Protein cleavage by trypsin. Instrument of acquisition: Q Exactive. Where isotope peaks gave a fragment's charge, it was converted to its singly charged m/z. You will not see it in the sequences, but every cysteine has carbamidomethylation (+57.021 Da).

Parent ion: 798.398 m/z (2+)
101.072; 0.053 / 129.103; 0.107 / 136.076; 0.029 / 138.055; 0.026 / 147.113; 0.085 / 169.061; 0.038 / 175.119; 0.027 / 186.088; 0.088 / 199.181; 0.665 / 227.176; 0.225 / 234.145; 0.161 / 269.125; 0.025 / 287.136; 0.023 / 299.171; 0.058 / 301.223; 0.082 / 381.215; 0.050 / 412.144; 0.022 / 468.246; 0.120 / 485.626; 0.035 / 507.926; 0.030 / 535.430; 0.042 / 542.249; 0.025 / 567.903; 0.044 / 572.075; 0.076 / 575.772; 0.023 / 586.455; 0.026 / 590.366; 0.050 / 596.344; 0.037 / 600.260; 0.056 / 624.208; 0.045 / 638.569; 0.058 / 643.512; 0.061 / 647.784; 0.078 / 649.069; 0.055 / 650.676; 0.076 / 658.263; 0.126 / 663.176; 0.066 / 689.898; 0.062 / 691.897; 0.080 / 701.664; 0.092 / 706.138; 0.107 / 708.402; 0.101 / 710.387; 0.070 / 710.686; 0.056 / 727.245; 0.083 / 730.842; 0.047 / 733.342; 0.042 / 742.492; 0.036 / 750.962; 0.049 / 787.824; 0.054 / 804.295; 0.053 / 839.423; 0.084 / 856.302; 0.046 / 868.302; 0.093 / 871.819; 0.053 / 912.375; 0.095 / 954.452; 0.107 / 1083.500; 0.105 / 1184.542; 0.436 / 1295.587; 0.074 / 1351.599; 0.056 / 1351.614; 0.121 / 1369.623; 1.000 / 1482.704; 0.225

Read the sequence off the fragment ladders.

With m/z 798.398 and charge 2+, the precursor has a neutral mass of 1594.781 Da.

y ions read from the C-terminal end; the starting point is water plus a proton (19.018):
y1 147.113: +128.095 = K
y2 234.145: +87.032 = S
y3 381.215: +147.070 = F
y4 468.246: +87.031 = S
y5 596.344: +128.098 = K
y6 710.387: +114.043 = N
y7 839.423: +129.036 = E
y8 954.452: +115.029 = D
y9 1083.500: +129.048 = E
y10 1184.542: +101.042 = T
y12 1369.623: +185.081 = possibly A + N, or G + Q
y13 1482.704: +113.081 = L/I
The last y ion falls 113.08 short of MH+, which corresponds to L/I

The steps fix LL(185.081 Da)TEDENKSFSK, where a mass stands for residues that they leave open. L is written for L/I.

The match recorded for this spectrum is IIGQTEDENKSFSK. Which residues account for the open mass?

Gap 185.081 -> GQ (185.080)
Peptide mass: 1594.784 Da (calculated).

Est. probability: 0.99
Assigned peaks:
1369.623: y12
199.181: a2
1184.542: y10
1482.704: y13
227.176: b2
234.145: y2
1351.614: y12-H2O
468.246: y4
954.452: y8
129.103: y1-H2O
1083.500: y9
186.088: int(GQ)
147.113: y1
839.423: y7
1295.587: y11-NH3
710.387: y6
299.171: int(IGQ)
101.072: Imm-Q
381.215: y3
733.342: y13-NH3++
596.344: y5
542.249: y9++
269.125: int(GQT-H2O)
287.136: int(GQT)